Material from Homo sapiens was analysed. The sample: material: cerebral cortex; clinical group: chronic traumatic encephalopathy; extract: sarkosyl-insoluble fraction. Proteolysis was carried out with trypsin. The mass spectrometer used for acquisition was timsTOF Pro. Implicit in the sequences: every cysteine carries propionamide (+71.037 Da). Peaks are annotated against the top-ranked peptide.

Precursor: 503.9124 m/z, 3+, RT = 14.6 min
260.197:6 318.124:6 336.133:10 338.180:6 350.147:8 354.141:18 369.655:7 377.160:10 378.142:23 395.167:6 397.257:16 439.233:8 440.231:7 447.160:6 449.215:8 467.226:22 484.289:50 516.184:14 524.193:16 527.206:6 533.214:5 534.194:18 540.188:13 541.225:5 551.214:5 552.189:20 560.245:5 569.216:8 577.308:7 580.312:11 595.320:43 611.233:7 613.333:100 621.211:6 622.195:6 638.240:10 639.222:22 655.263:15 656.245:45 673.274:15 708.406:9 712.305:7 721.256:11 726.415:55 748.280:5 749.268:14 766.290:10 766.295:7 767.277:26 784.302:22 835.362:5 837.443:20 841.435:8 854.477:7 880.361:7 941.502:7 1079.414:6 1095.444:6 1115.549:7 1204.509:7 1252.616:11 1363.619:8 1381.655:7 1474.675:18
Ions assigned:
260.20 y2 +LK
397.26 y3 +H
484.29 y4 +S
613.33 y5 +E
726.42 y6 +L
854.48 y7 +Q
941.50 y8 +S
1115.55 y9 +C
1252.62 y10 +H
1381.66 y11 +E
395.17 b3 +QEH
569.22 b4 +C
656.25 b5 +S
784.30 b6 +Q
1363.62 b11
595.32 y5-H2O
708.41 y6-H2O
837.44 y7-NH3
377.16 b3-H2O
378.14 b3-NH3
552.19 b4-NH3
638.24 b5-H2O
639.22 b5-NH3
766.30 b6-H2O
767.28 b6-NH3
880.36 b7-NH3
1095.44 b9-H2O
336.13 int(ESH-H2O)
338.18 int(SHL)
354.14 int(ESH)
467.23 int(LESH)
527.21 int(HCSQ)
What it could be:
1) QEHCSQLESHLK 99%
Elemental formula: C62H100N20O22S | Calculated monoisotopic mass: 1508.7042 Da | Intensity explained: 68% | Protein match: Early endosome antigen 1 (EEA1, Q15075) | Location: 701-712 | Species: Homo sapiens | Stretches of unproven order: none